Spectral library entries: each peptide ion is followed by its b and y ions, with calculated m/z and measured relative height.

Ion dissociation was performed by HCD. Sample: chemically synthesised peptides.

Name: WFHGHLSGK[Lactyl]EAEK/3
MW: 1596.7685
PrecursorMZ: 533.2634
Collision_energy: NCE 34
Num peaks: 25
147.113 466 y(1)
276.155 208 y(2)
333.151 128 b(5)++
334.155 33 b(2)
347.193 272 y(3)
367.190 46 y(6)++
433.209 28 b(7)++
471.214 70 b(3)
476.235 232 y(4)
535.777 90 y(9)++
561.778 35 b(9)++
564.288 118 y(10)++
626.299 30 b(10)++
632.818 426 y(11)++
661.817 29 b(11)++
665.294 174 b(5)
676.351 160 y(5)
706.352 211 y(12)++
733.373 452 y(6)
820.405 999 y(7)
922.432 187 b(8)
933.489 340 y(8)
1070.548 162 y(9)
1122.548 26 b(9)
1127.569 288 y(10)

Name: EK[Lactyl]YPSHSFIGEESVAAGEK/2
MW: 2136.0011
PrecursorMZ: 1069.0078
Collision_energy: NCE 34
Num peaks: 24
147.113 426 y(1)
276.155 133 y(2)
330.166 818 b(2)
333.177 728 y(3)
404.214 784 y(4)
475.251 858 y(5)
493.229 367 b(3)
574.320 185 y(6)
661.352 316 y(7)
730.854 127 y(14)++
790.394 219 y(8)
814.373 153 b(6)
822.897 288 y(16)++
901.405 140 b(7)
904.429 258 y(17)++
976.458 999 y(10)
1089.542 354 y(11)
1161.557 282 b(9)
1236.611 437 y(12)
1323.643 537 y(13)
1460.702 159 y(14)
1476.664 140 b(12)
1563.696 116 b(13)
1644.786 426 y(16)

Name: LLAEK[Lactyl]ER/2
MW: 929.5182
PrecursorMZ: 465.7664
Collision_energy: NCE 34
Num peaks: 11
175.119 93 y(1)
227.175 109 b(2)
298.213 10 b(3)
304.162 26 y(2)
317.164 2 y(4)++
352.682 6 y(5)++
409.224 7 y(6)++
504.278 137 y(3)
633.320 165 y(4)
704.357 999 y(5)
817.441 216 y(6)

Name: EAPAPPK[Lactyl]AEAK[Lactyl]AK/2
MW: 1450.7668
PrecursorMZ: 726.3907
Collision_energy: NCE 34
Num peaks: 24
147.113 31 y(1)
201.087 41 b(2)
218.150 23 y(2)
298.140 56 b(3)
369.177 19 b(4)
418.266 13 y(3)
445.253 8 y(7)++
466.230 4 b(5)
489.303 23 y(4)
493.779 112 y(8)++
542.306 999 y(9)++
577.824 12 y(10)++
618.346 20 y(5)
626.351 27 y(11)++
661.869 6 y(12)++
689.383 44 y(6)
763.398 3 b(7)
834.436 3 b(8)
889.499 28 y(7)
986.552 140 y(8)
1083.604 379 y(9)
1154.642 33 y(10)
1234.631 1 b(11)
1251.694 25 y(11)

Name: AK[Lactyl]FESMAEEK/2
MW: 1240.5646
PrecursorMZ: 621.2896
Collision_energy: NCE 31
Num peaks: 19
147.113 97 y(1)
272.160 769 b(2)
276.155 141 y(2)
383.676 3 b(6)++
405.198 83 y(3)
419.229 120 b(3)
476.235 141 y(4)
485.713 7 y(8)++
548.271 18 b(4)
585.771 78 y(9)++
607.276 83 y(5)
635.304 8 b(5)
694.308 298 y(6)
766.344 10 b(6)
823.350 326 y(7)
837.381 3 b(7)
970.419 999 y(8)
1095.466 1 b(9)
1170.535 11 y(9)

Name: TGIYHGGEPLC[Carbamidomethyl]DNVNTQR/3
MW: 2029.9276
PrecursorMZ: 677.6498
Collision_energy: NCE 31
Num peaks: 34
159.076 130 b(2)
175.119 999 y(1)
272.160 114 b(3)
303.178 70 y(2)
404.225 103 y(3)
408.188 34 b(8)++
435.224 51 b(4)
456.714 471 b(9)++
503.722 44 y(8)++
513.256 63 b(10)++
518.268 882 y(4)
572.283 236 b(5)
608.791 9 y(10)++
617.337 371 y(5)
629.304 213 b(6)
650.785 43 b(12)++
673.312 61 y(11)++
686.326 32 b(7)
707.806 73 b(13)++
730.333 77 y(13)++
731.379 183 y(6)
757.341 55 b(14)++
815.368 499 b(8)
846.406 539 y(7)
880.394 176 y(15)++
912.421 126 b(9)
928.915 116 b(17)++
965.447 44 y(17)++
1006.437 509 y(8)
1025.505 264 b(10)
1119.521 40 y(9)
1185.536 31 b(11)
1216.574 17 y(10)
1414.606 7 b(13)